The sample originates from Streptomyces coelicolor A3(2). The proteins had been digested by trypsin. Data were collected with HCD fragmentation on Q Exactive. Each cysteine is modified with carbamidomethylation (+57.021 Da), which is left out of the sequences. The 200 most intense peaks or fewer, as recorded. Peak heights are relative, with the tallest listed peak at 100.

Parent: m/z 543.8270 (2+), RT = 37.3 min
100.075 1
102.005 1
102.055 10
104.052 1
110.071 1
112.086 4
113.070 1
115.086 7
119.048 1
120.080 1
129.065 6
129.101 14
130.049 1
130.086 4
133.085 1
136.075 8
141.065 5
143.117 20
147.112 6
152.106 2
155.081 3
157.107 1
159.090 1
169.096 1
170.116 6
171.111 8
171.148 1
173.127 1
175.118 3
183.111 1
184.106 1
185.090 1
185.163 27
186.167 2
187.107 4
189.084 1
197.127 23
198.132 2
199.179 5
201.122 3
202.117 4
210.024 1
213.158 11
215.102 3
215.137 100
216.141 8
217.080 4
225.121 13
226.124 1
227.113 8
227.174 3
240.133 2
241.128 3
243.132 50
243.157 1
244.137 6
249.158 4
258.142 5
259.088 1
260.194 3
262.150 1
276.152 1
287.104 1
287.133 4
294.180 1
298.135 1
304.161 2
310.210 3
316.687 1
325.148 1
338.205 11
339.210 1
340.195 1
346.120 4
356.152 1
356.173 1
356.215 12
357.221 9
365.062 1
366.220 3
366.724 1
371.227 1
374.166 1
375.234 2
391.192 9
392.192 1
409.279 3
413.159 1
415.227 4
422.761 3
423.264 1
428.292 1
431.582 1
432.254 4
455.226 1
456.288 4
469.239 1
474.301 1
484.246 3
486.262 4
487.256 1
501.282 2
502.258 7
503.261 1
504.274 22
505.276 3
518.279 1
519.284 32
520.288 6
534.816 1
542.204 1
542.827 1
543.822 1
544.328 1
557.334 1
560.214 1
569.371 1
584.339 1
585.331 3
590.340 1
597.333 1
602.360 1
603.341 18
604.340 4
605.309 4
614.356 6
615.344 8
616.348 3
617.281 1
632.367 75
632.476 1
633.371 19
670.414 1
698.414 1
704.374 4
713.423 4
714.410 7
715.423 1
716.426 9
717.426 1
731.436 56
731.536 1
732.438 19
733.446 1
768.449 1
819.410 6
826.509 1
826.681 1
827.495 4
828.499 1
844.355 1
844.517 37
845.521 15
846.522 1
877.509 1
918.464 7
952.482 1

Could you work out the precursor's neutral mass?
From (m/z − 1.00728) × 2 we get 1085.639 Da.

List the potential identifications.
- ELLVLSREK 0.99

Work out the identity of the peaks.
147.11 (y1), 276.15 (y2), 432.25 (y3), 519.28 (y4), 632.37 (y5), 316.69 (y5^2), 731.44 (y6), 366.22 (y6^2), 844.52 (y7), 422.76 (y7^2), 243.13 (b2), 356.22 (b3), 129.10 (y1-H2O), 130.09 (y1-NH3), 258.14 (y2-H2O), 415.23 (y3-NH3), 502.26 (y4-NH3), 614.36 (y5-H2O), 615.34 (y5-NH3), 713.42 (y6-H2O), 714.41 (y6-NH3), 826.51 (y7-H2O), 827.50 (y7-NH3), 225.12 (b2-H2O), 338.21 (b3-H2O), 102.06 (a1), 215.14 (a2), 534.82 (prec-H2O^2), 543.82 (prec^2), 173.13 (LS-CO internal), 183.11 (LS-H2O internal), 185.16 (LV-CO internal), 199.18 (LL-CO internal), 201.12 (LS internal), 213.16 (LV internal), 227.17 (LL internal), 244.14 (SR internal), 339.21 (LSR-H2O internal), 357.22 (LSR internal), 456.29 (VLSR internal), 486.26 (LSRE internal), 112.09 (immonium R-NH3), 186.17 (LV-CO internal M+1), 216.14 (a2 M+1), 226.12 (b2-H2O M+1), 366.72 (y6^2 M+1), 423.26 (y7^2 M+1), 503.26 (y4-NH3 M+1), 520.29 (y4 M+1), 544.33 (prec^2 M+1), 616.35 (y5-NH3 M+1), 633.37 (y5 M+1), 732.44 (y6 M+1), 733.45 (y6 M+2), 828.50 (y7-NH3 M+1), 845.52 (y7 M+1), 846.52 (y7 M+2)

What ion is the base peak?
m/z 215.137 corresponds to a2, i.e. the first 2 residues (EL), charge 1+, minus CO.

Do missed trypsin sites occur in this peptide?
The sequence shows 1: after R7.

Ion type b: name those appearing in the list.
b2 and b3.

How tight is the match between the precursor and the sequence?
Calculated m/z 543.8295 implies an error of -4.6 ppm.